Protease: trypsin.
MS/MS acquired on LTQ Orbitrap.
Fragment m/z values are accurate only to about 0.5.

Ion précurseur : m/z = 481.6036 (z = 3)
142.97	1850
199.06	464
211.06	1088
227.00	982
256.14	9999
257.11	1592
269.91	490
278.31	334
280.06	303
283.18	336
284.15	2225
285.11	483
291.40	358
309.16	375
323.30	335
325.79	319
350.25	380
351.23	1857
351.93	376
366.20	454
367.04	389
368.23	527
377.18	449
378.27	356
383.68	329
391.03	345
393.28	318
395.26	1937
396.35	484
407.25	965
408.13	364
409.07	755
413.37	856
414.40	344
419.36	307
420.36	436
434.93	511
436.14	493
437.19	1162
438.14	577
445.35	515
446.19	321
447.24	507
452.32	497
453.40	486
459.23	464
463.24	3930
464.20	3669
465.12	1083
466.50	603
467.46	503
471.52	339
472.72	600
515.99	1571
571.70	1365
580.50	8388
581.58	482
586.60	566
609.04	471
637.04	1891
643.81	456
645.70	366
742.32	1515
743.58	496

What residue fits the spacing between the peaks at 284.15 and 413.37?
The residue matching the gap of 129.22 is glutamate (E), residue mass 129.04.

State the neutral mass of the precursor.
From (m/z − 1.00728) × 3 we get 1441.789 Da.

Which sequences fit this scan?
[Carbamidomethyl]-LIEVDDERKLR, 0.85

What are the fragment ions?
142.97 a1 or b2^2+, 256.14 a2, 284.15 b2, 351.23 y5^2+, 395.26 b3-18, 396.35 b3-18 isotope, 413.37 b3, 515.99 y8^2+, 580.50 y9^2+, 637.04 y10^2+, 742.32 b6

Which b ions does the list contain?
b2, b3 and b6.

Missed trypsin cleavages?
The missed-cleavage count is 2, with no cut after R8 and K9.

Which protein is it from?
Small ribosomal subunit protein eS6 (Rps6, P62754), residues 15 to 25.

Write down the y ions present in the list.
y5, y8, y9 and y10.